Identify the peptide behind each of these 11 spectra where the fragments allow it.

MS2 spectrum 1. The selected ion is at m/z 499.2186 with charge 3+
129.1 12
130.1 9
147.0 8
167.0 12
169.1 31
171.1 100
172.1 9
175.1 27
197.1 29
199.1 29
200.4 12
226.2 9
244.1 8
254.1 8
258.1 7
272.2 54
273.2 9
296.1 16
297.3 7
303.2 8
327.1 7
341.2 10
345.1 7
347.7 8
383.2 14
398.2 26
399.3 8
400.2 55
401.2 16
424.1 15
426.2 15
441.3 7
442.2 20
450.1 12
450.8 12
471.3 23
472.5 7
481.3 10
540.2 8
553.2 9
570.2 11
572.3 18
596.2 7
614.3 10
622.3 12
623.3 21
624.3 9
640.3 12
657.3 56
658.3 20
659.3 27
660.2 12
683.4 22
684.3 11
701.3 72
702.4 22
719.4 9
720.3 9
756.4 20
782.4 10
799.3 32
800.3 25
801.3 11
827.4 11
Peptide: S(ph)PEQESVSTAPQR, probable, 90%; alternatively SPEQES(ph)VSTAPQR, unlikely, 5%
Precursor error: -0.8 ppm; Cleavages seen: 6 of 12; Protein: Spartin (Spart, Q8R1X6)
Assigned peaks for the first candidate: 400.2 = y3; 659.3 = y6; 175.1 = y1; 471.3 = y4; 572.3 = y5; 296.1 = b3-H3PO4; 401.2 = y3 isotope; 424.1 = b4-H3PO4; 383.2 = y3-NH3; 660.2 = y6 isotope; 167.0 = b2-H3PO4; 553.2 = b5-H3PO4; 303.2 = y2

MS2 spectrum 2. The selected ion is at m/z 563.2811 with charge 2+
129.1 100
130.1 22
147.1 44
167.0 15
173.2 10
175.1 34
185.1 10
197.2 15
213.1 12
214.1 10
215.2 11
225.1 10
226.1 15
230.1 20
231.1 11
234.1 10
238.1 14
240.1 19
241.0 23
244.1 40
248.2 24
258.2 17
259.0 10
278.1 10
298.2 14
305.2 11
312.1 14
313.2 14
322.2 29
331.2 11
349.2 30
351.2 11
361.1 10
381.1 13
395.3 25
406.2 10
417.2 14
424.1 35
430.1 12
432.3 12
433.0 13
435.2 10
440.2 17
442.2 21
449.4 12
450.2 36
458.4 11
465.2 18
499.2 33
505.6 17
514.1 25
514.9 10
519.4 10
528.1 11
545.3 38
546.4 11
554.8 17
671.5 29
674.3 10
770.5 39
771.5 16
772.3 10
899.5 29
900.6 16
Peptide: KEVT(ph)KESPK, likely, 65%; alternatively KEVTKES(ph)PK, unlikely, 35%
Protein: Neurofilament medium polypeptide (Nefm, P08553)
Assigned peaks for the first candidate: 129.1 = y1-H2O; 147.1 = y1; 244.1 = y2; 770.5 = y7-H3PO4; 450.2 = y8-H3PO4++; 499.2 = y8++; 349.2 = b6-H3PO4++; 671.5 = y6-H3PO4; 899.5 = y8-H3PO4; 241.0 = b2-NH3; 230.1 = a2; 240.1 = b2-H2O; 258.2 = b2; 440.2 = b4-H3PO4; 900.6 = y8-H3PO4 isotope; 771.5 = y7-H3PO4 isotope; 226.1 = y2-H2O; 331.2 = y3

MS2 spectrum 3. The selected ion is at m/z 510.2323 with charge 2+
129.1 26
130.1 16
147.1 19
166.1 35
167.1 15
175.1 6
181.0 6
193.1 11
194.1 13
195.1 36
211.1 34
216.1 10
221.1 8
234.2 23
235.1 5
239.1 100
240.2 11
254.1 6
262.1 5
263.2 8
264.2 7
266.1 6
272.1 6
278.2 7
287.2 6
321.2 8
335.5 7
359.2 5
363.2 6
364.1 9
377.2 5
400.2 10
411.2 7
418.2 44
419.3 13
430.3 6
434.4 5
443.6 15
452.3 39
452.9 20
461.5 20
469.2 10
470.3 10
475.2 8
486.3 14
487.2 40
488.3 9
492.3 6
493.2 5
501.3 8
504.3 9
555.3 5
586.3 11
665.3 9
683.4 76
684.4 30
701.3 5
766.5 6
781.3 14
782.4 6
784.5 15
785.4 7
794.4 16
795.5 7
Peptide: HTPVS(ph)PSSK, confident, 98%
Precursor error: +1.5 ppm; Cleavages seen: 5 of 8; Protein: Ankyrin-2 (Ank2, Q8C8R3)
Assigned peaks: 239.1 = b2; 683.4 = y7-H3PO4; 418.2 = y4; 487.2 = y5-H3PO4; 211.1 = a2; 129.1 = y1-H2O; 234.2 = y2; 461.5 = precursor-H3PO4++; 147.1 = y1; 784.5 = y8-H3PO4; 781.3 = y7; 419.3 = y4 isotope; 586.3 = y6-H3PO4; 216.1 = y2-H2O; 488.3 = y5-H3PO4 isotope; 504.3 = b5-H3PO4; 501.3 = precursor-H2O++; 321.2 = y3; 221.1 = b2-H2O; 785.4 = y8-H3PO4 isotope; 782.4 = y7 isotope

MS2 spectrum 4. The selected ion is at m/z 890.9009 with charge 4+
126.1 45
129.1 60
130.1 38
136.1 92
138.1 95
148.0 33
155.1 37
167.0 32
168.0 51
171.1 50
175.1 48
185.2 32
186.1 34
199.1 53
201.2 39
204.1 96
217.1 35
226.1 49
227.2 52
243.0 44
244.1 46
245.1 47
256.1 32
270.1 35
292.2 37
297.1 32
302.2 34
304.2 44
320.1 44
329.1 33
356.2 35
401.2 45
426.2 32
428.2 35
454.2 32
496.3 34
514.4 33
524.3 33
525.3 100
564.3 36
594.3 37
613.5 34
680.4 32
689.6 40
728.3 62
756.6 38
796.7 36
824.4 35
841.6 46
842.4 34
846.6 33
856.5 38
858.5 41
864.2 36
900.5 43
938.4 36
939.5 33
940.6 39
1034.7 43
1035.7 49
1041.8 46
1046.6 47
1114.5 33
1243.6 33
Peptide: not identified

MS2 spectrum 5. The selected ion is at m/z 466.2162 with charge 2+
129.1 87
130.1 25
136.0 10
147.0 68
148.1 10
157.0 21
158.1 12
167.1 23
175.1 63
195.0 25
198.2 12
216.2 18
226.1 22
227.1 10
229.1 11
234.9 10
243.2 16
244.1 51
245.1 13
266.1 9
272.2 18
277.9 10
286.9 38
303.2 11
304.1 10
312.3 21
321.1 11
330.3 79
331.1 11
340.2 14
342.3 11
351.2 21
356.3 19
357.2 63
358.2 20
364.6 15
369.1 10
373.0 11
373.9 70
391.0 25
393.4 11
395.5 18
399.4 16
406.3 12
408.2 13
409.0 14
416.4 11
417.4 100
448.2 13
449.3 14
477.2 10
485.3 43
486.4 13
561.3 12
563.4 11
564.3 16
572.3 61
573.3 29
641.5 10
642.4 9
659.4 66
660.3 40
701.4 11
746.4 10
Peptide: SSSS(ph)SRLK, possible, 60%; alternatively SSSSS(ph)RLK, unlikely, 30%; alternatively SSS(ph)SSRLK, unlikely, 5%
Protein: Ubiquitin carboxyl-terminal hydrolase 54 (Usp54, Q8BL06)
Assigned peaks for the first candidate: 417.4 = precursor-H3PO4++; 129.1 = y1-H2O; 330.3 = y6-H3PO4++; 373.9 = y7-H3PO4++; 147.0 = y1 or a2; 659.4 = y6-H3PO4; 175.1 = b2; 572.3 = y5-H3PO4; 244.1 = b3-H2O; 286.9 = y5-H3PO4++; 573.3 = y5-H3PO4 isotope; 157.0 = b2-H2O; 243.2 = y2-NH3 or y4-H2O++; 416.4 = y3; 746.4 = y7-H3PO4

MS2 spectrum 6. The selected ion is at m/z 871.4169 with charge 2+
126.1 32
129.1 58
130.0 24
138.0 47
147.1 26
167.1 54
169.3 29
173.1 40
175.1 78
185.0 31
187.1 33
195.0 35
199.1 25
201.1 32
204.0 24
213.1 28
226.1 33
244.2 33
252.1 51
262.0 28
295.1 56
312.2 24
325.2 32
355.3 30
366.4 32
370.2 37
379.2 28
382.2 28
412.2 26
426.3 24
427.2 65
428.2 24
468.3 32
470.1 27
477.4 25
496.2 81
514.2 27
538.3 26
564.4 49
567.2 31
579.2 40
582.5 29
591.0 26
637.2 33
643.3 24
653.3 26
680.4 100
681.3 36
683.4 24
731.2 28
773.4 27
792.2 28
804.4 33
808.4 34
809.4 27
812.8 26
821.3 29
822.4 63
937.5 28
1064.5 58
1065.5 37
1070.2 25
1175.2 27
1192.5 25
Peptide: TALS(ph)PQQQQTYGAIR, confident, 98%
Precursor error: -0.2 ppm; Cleavages seen: 7 of 14; Protein: Mechanosensitive cation channel TMEM63A (Tmem63a, Q91YT8)
Assigned peaks: 680.4 = y6; 175.1 = y1; 822.4 = precursor-H3PO4++; 1064.5 = y9; 579.2 = y5; 173.1 = b2; 681.3 = y6 isotope; 808.4 = y7; 355.3 = b4-H3PO4; 1192.5 = y10

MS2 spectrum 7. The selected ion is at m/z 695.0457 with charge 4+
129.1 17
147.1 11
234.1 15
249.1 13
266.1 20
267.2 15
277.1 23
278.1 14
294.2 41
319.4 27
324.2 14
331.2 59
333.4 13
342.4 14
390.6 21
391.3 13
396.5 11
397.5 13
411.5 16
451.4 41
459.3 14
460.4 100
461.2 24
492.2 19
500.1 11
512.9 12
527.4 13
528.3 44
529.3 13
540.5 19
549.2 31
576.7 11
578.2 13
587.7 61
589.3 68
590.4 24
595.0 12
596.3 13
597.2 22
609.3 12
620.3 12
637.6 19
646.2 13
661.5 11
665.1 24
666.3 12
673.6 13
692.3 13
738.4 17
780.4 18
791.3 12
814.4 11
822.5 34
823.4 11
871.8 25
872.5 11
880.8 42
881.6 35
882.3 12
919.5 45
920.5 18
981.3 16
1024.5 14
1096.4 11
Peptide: HRPHHN(deam)GADGHES(ph)DDDPPEHKPSK, likely, 75%; alternatively HRPHHNGADGHES(ph)DDDPPEHKPSK picked at isotope +1, unlikely, 15%
Protein: Trimethylguanosine synthase (Tgs1, Q923W1)
Assigned peaks for the first candidate: 460.4 = y8++; 587.7 = b16-H3PO4+++; 331.2 = y3; 919.5 = y8; 528.3 = b4; 880.8 = y23+++ or b16-H3PO4++; 294.2 = b2; 822.5 = y7; 549.2 = b15-H3PO4+++; 390.6 = b6++; 266.1 = a2; 780.4 = b6; 920.5 = y8 isotope; 129.1 = y1-H2O; 234.1 = y2; 459.3 = y4; 333.4 = b5++; 596.3 = y5; 529.3 = b4 isotope; 391.3 = b3; 609.3 = b11++; 872.5 = b15++; 147.1 = y1

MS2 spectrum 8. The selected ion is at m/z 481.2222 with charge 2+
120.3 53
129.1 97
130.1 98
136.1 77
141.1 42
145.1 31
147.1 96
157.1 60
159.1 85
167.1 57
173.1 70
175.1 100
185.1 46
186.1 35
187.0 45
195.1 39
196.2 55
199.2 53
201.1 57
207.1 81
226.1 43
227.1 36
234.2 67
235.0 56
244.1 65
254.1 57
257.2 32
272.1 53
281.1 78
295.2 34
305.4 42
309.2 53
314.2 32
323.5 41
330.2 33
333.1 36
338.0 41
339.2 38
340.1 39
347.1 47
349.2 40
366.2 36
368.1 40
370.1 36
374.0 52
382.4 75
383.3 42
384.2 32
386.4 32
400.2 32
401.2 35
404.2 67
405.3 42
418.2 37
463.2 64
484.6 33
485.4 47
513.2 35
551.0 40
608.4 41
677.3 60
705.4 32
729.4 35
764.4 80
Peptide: VSS(ph)GFGLSK, probable, 90%
Precursor error: -2.0 ppm; Cleavages seen: 6 of 8; Protein: WD repeat and FYVE domain-containing protein 3 (Wdfy3, Q6VNB8)
Assigned peaks: 147.1 = y1; 159.1 = a2; 764.4 = y8-H3PO4; 404.2 = y4; 234.2 = y2; 677.3 = y7-H3PO4; 120.3 = imm F; 347.1 = y3; 187.0 = b2; 608.4 = y6

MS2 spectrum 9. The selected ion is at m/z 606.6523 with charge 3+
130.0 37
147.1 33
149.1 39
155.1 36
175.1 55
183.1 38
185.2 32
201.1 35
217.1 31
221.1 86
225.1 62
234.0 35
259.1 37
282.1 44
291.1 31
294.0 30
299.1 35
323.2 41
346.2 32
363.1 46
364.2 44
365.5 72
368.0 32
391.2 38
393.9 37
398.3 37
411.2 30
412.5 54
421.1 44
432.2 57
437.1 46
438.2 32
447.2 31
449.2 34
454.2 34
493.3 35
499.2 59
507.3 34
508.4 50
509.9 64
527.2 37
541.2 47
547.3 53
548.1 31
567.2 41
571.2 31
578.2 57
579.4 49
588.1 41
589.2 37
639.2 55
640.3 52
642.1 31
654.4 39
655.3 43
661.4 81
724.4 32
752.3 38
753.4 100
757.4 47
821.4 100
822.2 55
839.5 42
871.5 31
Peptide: RSS(ph)DIISLLVSIYGSK, possible, 55%; alternatively RS(ph)SDIISLLVSIYGSK, possible, 40%
Protein: Anaphase-promoting complex subunit 2 (Anapc2, Q8BZQ7)
Assigned peaks for the first candidate: 753.4 = y7; 639.2 = b5; 839.5 = b7; 567.2 = y5; 654.4 = y6; 752.3 = b6; 234.0 = y2; 454.2 = y4; 147.1 = y1; 291.1 = y3; 411.2 = b3

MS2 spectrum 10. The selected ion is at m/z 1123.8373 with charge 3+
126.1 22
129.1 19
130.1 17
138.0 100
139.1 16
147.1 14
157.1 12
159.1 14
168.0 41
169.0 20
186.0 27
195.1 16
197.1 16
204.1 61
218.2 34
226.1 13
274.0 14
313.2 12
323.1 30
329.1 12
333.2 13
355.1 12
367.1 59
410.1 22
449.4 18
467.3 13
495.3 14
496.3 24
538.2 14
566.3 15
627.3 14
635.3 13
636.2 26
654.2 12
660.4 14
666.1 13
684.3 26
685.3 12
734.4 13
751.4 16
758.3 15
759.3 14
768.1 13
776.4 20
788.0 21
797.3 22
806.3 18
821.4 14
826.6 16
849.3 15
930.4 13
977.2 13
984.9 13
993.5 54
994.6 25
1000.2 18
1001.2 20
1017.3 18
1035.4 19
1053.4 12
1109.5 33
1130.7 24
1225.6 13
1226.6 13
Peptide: unassigned

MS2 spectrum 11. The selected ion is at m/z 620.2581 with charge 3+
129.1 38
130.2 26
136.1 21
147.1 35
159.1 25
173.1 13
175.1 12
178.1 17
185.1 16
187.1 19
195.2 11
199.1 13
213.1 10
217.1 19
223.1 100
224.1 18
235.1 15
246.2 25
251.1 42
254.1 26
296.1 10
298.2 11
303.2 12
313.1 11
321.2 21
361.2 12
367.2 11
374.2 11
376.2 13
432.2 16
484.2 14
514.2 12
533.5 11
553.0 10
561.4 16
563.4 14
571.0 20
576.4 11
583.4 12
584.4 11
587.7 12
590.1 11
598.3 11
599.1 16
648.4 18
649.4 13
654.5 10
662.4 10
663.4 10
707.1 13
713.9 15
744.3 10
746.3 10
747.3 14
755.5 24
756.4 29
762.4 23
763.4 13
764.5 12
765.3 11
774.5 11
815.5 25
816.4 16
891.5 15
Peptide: VSEEDQS(ph)LENSEADVK, probable, 95%; alternatively VS(ph)EEDQSLENSEADVK, unlikely, 5%
Precursor error: +0.4 ppm; Cleavages seen: 9 of 15; Protein: ATP-binding cassette sub-family A member 2 (Abca2, P41234)
Assigned peaks for the first candidate: 223.1 = b4++; 129.1 = y1-H2O; 147.1 = y1; 159.1 = a2; 246.2 = y2; 762.4 = y7; 187.1 = b2; 648.4 = y6; 432.2 = y4; 561.4 = y5; 763.4 = y7 isotope; 361.2 = y3; 587.7 = precursor-H3PO4+++; 298.2 = b3-H2O; 744.3 = y7-H2O

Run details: The sample was obtained from Mus musculus. The data come from Orbitrap Fusion Lumos. Fragment m/z values are accurate only to about 0.5.